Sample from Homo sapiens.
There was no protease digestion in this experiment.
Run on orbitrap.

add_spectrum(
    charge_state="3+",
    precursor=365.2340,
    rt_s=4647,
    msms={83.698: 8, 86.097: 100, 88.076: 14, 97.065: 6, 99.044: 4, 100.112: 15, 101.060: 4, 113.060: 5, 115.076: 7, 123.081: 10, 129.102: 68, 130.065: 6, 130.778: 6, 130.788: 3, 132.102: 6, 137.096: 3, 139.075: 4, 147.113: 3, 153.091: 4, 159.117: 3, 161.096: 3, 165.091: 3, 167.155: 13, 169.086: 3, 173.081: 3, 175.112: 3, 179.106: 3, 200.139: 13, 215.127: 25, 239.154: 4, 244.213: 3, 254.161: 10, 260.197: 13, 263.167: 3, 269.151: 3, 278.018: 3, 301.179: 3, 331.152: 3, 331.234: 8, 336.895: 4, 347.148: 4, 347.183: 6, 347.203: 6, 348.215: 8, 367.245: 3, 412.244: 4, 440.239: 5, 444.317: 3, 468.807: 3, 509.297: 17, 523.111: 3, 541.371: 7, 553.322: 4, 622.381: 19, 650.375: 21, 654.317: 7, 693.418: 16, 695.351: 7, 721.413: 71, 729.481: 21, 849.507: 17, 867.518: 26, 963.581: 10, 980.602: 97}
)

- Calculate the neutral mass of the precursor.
  Applying (m/z − 1.00728) × 3 yields 1092.680 Da.

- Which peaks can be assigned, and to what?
  132.102,y1+
260.197,y2+
331.234,y3+
444.317,y4+
541.371,y5+
980.602,y8+
367.245,b3+
553.322,b4+
650.375,b5+
963.581,y8-NH3+
622.381,a5+
440.239,PRW internal
721.413,PRWPLA internal
86.097,imm. L/I

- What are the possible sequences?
  * LPRWPLAKL (firm, 99%)

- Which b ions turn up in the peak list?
  b3, b4 and b5.

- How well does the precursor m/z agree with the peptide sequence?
  Calculated m/z: 365.2342; error: -0.6 ppm.

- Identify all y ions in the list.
  y1, y2, y3, y4, y5 and y8.